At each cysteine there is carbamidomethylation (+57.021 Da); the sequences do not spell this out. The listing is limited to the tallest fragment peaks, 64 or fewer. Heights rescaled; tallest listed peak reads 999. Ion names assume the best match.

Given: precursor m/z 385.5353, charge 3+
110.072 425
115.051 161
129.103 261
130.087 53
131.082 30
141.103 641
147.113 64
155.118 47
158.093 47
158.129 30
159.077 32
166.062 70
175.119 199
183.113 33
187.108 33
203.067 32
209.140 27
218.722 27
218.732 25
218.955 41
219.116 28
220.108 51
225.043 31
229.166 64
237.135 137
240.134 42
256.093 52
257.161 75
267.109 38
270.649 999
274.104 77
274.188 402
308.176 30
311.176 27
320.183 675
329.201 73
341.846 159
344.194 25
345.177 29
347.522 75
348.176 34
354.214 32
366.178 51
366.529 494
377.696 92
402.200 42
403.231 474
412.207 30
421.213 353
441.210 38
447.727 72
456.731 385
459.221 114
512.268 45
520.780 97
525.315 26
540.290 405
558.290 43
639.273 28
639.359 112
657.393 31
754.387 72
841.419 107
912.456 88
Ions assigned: y1 +R 175.119; y2 +V 274.188; y3 +E 403.231; y4 +H 540.290; y4^2 270.649; y5 +V 639.359; y5^2 320.183; y6 +D 754.387; y6^2 377.696; y7 +S 841.419; y7^2 421.213; y8 +A 912.456; y8^2 456.731; b7^2 441.210; y1-NH3 158.093; y2-NH3 257.161; y5-H2O^2 311.176; y7-H2O^2 412.207; y8-H2O^2 447.727; int(AS-CO) 131.082; int(AS) 159.077; int(SD) 203.067; int(VH-CO) 209.140; int(VH) 237.135; int(ASD-H2O) 256.093; int(HE) 267.109; int(ASD) 274.104; int(VHE) 366.178; immonium H 110.072
ID: K[GG]ASDVHEVR (near certain)
Intensity explained: 64%
Observed mass: 1153.584 Da
Residues the ladder does not order: none

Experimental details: Organism of origin: Homo sapiens. Digestion enzyme: trypsin. Spectra were acquired by HCD fragmentation; the instrument was Q Exactive.